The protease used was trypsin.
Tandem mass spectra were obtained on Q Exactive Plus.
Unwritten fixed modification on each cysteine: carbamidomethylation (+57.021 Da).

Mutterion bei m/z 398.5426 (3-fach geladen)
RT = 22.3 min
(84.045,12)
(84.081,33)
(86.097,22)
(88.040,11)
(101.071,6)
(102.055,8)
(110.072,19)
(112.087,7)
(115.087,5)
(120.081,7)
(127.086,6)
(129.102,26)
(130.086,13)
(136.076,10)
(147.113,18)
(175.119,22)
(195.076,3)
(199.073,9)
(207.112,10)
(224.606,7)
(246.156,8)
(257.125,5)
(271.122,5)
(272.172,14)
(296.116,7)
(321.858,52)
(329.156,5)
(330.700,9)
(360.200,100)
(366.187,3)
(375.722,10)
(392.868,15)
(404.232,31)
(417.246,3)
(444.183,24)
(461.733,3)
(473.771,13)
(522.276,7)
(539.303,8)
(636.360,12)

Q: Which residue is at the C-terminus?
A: That is arginine (R).

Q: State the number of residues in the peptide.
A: 10 residues.

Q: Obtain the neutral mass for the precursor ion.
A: 1192.606 Da = 3 × (m/z − 1.00728).

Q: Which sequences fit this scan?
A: DDRGPPQRPR
Match confidence: 99%

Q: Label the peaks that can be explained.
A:
84.045 → Q-17 immonium
88.040 → a(1)
101.071 → Q immonium
112.087 → R-17 immonium
175.119 → y(1)
271.122 → b(5)^2+
272.172 → y(2)
321.858 → y(8)^3+
329.156 → int DRG
360.200 → y(9)^3+
375.722 → y(6)^2+
392.868 → precursor-17^3+
404.232 → y(7)^2+
444.183 → b(4)
461.733 → b(8)^2+
473.771 → y(8)-17^2+
539.303 → y(4)-17
636.360 → y(5)-17